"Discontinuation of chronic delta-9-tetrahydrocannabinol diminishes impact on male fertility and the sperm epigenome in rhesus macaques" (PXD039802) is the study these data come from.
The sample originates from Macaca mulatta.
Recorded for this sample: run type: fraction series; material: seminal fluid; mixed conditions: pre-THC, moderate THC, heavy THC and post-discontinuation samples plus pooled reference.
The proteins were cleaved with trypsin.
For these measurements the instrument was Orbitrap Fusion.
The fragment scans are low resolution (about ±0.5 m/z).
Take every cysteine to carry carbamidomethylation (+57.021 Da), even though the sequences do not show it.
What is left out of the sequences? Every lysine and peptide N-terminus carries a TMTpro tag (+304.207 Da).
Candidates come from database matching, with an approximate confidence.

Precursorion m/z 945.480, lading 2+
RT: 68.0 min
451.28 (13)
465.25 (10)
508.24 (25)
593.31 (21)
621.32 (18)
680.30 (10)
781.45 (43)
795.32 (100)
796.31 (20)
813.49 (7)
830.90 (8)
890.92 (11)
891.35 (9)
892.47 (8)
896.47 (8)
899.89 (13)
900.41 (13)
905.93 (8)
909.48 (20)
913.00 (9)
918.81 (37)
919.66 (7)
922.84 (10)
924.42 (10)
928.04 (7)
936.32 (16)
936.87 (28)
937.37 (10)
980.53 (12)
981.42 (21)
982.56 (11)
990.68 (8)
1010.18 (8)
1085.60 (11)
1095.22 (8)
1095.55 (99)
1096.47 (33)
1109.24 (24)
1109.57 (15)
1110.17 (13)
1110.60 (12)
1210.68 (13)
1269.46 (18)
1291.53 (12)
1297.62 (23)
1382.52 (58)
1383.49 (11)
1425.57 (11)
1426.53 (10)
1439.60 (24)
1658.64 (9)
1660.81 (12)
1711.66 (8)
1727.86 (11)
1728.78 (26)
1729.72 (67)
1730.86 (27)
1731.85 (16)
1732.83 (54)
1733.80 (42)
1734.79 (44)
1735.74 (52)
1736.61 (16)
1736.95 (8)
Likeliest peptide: CQSDWQCLGK
How sure: 0.99
Lower-ranked matches: none
Modified residues: only the fixed ones | Molecular formula: C68[13C]14H130N18[15N]4O24S2 | Bonds covered: 9 of 9 | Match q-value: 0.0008 | Precursor neutral mass: 1888.945 Da | Cleavage: one end was not made by the enzyme | Stretches of unproven order: none
Fragment annotation: 451.28 is y1+, 465.25 is b1+, 508.24 is y2+, 593.31 is b2+, 621.32 is y3+, 680.30 is b3+, 781.45 is y4+, 795.32 is b4+, 796.31 is b4+ M+1, 909.48 is y5+, 936.32 is precursor-H2O++, 981.42 is b5+, 982.56 is b5+ M+1, 1095.55 is y6+, 1096.47 is y6+ M+1, 1109.57 is b6+, 1210.68 is y7+, 1269.46 is b7+, 1297.62 is y8+, 1382.52 is b8+, 1383.49 is b8+ M+1, 1425.57 is y9+, 1426.53 is y9+ M+1, 1439.60 is b9+